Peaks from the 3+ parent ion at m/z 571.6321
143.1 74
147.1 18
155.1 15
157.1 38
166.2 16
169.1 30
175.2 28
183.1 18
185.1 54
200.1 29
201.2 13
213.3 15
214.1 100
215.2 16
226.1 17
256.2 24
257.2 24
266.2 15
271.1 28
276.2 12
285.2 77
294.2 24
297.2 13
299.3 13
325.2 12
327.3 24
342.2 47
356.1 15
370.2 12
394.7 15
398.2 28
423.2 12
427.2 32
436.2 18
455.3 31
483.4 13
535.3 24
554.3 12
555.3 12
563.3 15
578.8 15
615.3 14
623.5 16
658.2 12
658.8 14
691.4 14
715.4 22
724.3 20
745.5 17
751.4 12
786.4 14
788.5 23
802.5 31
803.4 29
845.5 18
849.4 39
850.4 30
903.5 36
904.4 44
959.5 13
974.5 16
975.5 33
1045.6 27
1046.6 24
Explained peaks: 175.2 (y1 +R) | 745.5 (y6) | 802.5 (y7 +G) | 903.5 (y8 +T) | 974.5 (y9 +A) | 1045.6 (y10 +A) | 786.4 (y16(2+)) | 143.1 (b2 +AA) | 214.1 (b3 +A) | 285.2 (b4 +A) | 398.2 (b5 +I) | 370.2 (b9(2+)) | 157.1 (y1-18) | 257.2 (a4)
Best hit: AAAAIAAQAATGPEESKR
Confidence: 99%
Molecular formula: C71H121N23O26
Bond coverage: 10 of 17
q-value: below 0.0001
Residues whose order the peaks leave open: A6-Q8, P13-K17

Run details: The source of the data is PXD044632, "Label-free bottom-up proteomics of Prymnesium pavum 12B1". The material is from Prymnesium parvum. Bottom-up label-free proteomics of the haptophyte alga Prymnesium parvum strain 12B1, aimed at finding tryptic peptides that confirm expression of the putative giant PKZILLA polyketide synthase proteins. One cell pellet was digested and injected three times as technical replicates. Experimental condition: strain: 12B1; material: lyophilized cell pellet; extract: tryptic peptides (urea/SDS lysate). Protease used: trypsin. The fragmentation method was HCD, and the measurements were made on Orbitrap Fusion. Fragment masses are of low resolution, good to about 0.5 m/z.